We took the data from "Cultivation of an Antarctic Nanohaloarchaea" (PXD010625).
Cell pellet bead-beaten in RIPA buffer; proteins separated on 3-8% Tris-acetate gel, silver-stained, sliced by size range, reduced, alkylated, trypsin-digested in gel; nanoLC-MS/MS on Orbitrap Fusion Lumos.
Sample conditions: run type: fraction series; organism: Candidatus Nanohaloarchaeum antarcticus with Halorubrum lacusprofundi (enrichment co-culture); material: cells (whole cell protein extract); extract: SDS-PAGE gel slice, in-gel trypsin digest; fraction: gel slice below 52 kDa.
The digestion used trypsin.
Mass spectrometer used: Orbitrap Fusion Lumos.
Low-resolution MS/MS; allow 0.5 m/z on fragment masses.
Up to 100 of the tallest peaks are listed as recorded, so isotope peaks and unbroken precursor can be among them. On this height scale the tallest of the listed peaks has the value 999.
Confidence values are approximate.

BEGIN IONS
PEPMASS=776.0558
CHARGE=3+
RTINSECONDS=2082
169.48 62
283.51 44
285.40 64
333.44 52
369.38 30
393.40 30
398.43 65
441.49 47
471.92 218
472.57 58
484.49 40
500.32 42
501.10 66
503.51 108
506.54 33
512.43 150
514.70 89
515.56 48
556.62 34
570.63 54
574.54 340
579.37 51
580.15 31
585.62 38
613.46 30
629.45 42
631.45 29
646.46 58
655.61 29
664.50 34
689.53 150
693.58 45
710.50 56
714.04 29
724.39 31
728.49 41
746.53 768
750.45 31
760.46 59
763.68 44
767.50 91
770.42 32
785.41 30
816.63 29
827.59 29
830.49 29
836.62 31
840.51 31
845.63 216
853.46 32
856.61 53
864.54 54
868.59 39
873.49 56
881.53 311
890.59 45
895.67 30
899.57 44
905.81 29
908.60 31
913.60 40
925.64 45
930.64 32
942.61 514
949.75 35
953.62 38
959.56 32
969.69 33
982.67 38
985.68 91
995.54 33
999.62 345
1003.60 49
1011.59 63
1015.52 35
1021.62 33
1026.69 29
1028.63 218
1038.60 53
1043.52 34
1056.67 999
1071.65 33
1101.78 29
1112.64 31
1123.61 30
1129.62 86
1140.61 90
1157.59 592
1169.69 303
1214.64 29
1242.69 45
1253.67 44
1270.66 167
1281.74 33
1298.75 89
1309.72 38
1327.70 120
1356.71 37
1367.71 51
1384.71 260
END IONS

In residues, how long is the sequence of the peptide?
Its length is 23 residues.

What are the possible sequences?
FHINPTGNFEIGGPVGDAGLTGR, 99%

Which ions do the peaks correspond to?
333.44 is y3 | 398.43 is b3 | 471.92 is y10^2 | 503.51 is y5 | 512.43 is b4 | 514.70 is b9^2 | 574.54 is y6 | 585.62 is y13^2 | 664.50 is b12^2 | 689.53 is y7 | 710.50 is b6 | 728.49 is y8-18 | 746.53 is y8 | 767.50 is b7 | 827.59 is y9-18 | 845.63 is y9 | 864.54 is b8-17 | 881.53 is b8 | 942.61 is y10 | 999.62 is y11 | 1011.59 is b9-17 | 1021.62 is y21^2 | 1028.63 is b9 | 1056.67 is y12 | 1129.62 is a10 | 1140.61 is b10-17 | 1157.59 is b10 | 1169.69 is y13 | 1270.66 is b11 | 1298.75 is y14 | 1327.70 is b12 | 1384.71 is b13

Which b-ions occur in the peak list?
b3, b4, b6, b7, b8, b9, b10, b11, b12 and b13.